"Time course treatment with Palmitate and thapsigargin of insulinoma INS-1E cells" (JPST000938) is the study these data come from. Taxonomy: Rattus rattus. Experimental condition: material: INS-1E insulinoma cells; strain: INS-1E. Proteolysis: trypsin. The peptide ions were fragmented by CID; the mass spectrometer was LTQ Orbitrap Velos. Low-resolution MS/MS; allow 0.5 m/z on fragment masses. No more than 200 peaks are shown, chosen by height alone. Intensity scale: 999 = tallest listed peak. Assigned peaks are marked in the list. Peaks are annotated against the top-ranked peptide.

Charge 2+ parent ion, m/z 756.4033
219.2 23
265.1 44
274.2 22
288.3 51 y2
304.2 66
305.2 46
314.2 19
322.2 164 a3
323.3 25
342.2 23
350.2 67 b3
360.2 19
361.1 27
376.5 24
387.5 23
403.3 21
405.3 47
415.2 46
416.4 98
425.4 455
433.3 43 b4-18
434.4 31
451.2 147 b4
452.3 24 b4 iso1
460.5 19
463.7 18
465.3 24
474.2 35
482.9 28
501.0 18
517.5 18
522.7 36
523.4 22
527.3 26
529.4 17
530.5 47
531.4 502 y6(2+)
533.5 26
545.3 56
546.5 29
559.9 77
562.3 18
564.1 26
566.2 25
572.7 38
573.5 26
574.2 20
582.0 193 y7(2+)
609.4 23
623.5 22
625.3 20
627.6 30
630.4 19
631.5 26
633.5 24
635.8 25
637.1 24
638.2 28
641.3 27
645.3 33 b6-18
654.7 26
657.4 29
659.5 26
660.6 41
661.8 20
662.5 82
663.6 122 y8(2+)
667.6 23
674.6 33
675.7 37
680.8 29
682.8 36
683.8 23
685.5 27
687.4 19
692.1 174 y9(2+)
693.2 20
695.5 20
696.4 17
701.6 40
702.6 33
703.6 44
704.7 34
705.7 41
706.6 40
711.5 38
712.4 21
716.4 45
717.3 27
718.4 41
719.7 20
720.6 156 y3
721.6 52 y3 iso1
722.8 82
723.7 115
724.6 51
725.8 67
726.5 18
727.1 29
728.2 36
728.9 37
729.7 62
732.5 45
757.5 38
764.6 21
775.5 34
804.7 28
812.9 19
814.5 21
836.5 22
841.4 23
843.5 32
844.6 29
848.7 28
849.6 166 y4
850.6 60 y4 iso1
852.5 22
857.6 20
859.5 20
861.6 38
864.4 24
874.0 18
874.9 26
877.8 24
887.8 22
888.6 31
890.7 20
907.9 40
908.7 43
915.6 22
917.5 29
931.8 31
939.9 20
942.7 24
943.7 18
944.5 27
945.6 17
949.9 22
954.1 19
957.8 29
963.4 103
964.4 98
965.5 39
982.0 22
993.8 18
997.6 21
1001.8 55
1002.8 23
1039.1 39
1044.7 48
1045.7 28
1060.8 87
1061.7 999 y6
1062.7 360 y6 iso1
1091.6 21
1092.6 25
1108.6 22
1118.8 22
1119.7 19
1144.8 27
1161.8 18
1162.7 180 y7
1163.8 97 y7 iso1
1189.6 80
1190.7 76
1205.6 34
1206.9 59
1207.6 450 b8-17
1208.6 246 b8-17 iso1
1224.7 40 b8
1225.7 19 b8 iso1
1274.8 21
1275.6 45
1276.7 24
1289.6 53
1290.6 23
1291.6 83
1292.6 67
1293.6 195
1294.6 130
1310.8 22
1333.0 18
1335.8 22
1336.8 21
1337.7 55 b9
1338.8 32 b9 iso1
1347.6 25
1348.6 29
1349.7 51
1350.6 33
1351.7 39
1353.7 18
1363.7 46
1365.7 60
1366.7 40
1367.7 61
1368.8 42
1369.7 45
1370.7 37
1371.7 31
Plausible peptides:
  (ac)-SGYTPDEK(itraq8)LR: confident
Modifications: acetylation on the N-terminus and an iTRAQ 8-plex tag on K8; Elemental formula: C59[13C]7H106N17[15N]O22; Calculated mass: 1510.7934 Da; Precursor mass error: -0.9 ppm; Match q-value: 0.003; Measured neutral mass: 1510.792 Da; Order taken from the database: P5-D6